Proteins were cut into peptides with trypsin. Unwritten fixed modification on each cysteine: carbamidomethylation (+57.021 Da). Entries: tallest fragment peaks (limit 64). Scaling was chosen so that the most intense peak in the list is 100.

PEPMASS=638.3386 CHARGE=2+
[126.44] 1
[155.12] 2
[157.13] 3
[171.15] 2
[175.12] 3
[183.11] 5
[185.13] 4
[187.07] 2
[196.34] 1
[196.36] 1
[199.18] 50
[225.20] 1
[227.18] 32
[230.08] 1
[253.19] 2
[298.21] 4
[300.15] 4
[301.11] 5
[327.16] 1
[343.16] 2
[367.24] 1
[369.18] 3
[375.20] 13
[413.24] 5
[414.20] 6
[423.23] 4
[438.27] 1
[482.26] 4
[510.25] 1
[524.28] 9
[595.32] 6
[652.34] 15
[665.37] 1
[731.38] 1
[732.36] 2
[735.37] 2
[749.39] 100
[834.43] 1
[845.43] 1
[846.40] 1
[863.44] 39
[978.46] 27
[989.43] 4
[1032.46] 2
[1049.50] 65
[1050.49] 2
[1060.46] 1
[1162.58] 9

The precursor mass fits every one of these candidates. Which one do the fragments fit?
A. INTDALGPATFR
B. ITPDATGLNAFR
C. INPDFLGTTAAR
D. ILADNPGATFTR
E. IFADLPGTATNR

D = ILADNPGATFTR.

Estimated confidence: 99%
Peaks accounted for:
- 175.12: y1
- 423.23: y3
- 524.28: y4
- 595.32: y5
- 652.34: y6
- 749.39: y7
- 375.20: y7²⁺
- 863.44: y8
- 978.46: y9
- 1049.50: y10
- 1162.58: y11
- 227.18: b2
- 298.21: b3
- 413.24: b4
- 731.38: y7-H2O
- 732.36: y7-NH3
- 845.43: y8-H2O
- 846.40: y8-NH3
- 1032.46: y10-NH3
- 510.25: b5-NH3
- 735.37: b8-NH3
- 199.18: a2
- 157.13: int. LA-CO
- 185.13: int. LA
- 187.07: int. AD
- 230.08: int. DN
- 300.15: int. LAD
- 301.11: int. ADN
- 327.16: int. PGAT
- 414.20: int. LADN